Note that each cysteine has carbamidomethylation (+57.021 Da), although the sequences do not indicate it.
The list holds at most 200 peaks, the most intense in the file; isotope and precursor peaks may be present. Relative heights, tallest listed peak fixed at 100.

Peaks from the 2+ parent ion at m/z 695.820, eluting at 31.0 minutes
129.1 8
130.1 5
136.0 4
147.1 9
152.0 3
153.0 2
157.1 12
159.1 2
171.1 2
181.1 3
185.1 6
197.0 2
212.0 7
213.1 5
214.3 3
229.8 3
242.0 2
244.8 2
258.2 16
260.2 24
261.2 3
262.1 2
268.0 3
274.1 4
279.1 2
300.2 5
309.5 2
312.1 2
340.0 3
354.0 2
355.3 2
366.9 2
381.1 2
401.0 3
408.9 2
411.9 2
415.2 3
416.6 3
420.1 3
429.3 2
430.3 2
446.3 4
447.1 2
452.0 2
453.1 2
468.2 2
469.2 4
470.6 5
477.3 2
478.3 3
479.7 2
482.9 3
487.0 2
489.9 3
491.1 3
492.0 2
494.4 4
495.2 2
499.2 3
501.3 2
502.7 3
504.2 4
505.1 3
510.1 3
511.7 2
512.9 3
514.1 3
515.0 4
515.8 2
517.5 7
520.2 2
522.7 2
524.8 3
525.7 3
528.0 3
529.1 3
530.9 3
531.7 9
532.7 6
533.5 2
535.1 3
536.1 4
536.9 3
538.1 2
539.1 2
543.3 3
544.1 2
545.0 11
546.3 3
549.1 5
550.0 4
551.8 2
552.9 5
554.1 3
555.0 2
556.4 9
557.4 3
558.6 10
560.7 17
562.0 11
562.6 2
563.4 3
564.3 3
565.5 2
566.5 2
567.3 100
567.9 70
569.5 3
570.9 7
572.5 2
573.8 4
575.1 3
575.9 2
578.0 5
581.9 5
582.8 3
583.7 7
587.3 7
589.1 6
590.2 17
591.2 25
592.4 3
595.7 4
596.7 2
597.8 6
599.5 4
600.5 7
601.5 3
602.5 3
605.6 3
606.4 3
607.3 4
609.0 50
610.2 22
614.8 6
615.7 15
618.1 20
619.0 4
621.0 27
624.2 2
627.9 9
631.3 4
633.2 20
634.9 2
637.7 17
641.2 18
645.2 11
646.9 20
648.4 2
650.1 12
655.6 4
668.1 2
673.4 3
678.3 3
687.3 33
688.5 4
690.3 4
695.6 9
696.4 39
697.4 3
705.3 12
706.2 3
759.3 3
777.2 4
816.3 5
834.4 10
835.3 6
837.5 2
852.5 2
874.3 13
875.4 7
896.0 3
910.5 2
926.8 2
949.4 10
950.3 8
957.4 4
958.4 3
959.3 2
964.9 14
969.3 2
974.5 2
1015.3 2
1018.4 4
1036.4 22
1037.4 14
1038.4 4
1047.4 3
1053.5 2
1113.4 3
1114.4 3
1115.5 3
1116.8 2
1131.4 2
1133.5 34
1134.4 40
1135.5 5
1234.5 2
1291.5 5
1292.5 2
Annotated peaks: 147.1: y1 | 157.1: b2 | 258.2: b3 | 260.2: y2 | 446.3: y4 | 567.3: y11^2 | 590.2: y6 | 609.0: y12-H2O^2 | 618.1: y12^2 | 705.3: y7 | 706.2: y7 iso1 | 816.3: y8-H2O | 834.4: y8 | 835.3: y8 iso1 | 949.4: y9 | 1018.4: y10-H2O | 1036.4: y10 | 1037.4: y10 iso1 | 1113.4: b12-H2O | 1131.4: b12 | 1133.5: y11 | 1291.5: y13 | 1292.5: y13 iso1
Likeliest peptide: VGTPSDEDGSADLK (prob. 0.99)
Chemical formula: C56H91N15O26; Monoisotopic mass: 1389.6260 Da; Matched intensity: 28%; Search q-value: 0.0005; Precursor neutral mass: 1389.625 Da

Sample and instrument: Cleaved with trypsin. Acquired on Orbitrap Fusion with HCD. Fragments were measured at unit resolution, so match them within 0.5 m/z.